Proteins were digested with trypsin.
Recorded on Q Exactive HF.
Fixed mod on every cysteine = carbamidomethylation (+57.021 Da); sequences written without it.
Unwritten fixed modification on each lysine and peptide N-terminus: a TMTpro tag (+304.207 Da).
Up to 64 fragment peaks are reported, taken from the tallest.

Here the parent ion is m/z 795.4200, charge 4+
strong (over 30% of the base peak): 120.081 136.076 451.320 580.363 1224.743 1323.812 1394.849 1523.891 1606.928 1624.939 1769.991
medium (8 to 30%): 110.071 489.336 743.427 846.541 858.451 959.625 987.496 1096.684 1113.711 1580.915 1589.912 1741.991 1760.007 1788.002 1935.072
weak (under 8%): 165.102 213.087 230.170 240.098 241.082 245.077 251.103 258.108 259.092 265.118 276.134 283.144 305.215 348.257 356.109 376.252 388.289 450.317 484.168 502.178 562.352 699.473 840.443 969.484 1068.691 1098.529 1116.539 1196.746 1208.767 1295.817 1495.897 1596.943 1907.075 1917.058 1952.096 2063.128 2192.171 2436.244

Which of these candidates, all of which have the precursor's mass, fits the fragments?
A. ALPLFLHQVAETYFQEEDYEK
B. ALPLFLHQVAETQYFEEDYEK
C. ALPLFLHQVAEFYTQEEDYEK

Choose A, ALPLFLHQVAETYFQEEDYEK. Compare the matched b and y ions: 22 for A, 20 for B and 20 for C.

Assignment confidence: near certain
Interpreted peaks: 110.071 is immonium H, 120.081 is immonium F, 136.076 is immonium Y, 240.098 is int QE-H2O, 241.082 is int EE-H2O, 245.077 is int ED, 258.108 is int QE, 259.092 is int EE, 265.118 is int TY, 276.134 is int FQ, 305.215 is tag ion, 348.257 is a1, 376.252 is b1, 451.320 is y1, 489.336 is b2, 502.178 is int QEED, 562.352 is y2-H2O, 580.363 is y2, 699.473 is b4, 743.427 is y3, 840.443 is y4-H2O, 846.541 is b5, 858.451 is y4, 959.625 is b6, 969.484 is y5-H2O, 987.496 is y5, 1068.691 is a7, 1096.684 is b7, 1098.529 is y6-H2O, 1116.539 is y6, 1196.746 is a8, 1224.743 is b8, 1295.817 is a9, 1323.812 is b9, 1394.849 is b10, 1495.897 is a11, 1523.891 is b11, 1596.943 is a12, 1606.928 is b12-H2O, 1624.939 is b12, 1760.007 is a13, 1769.991 is b13-H2O, 1788.002 is b13, 1907.075 is a14, 1917.058 is b14-H2O, 1935.072 is b14, 2063.128 is b15, 2192.171 is b16, 2436.244 is b18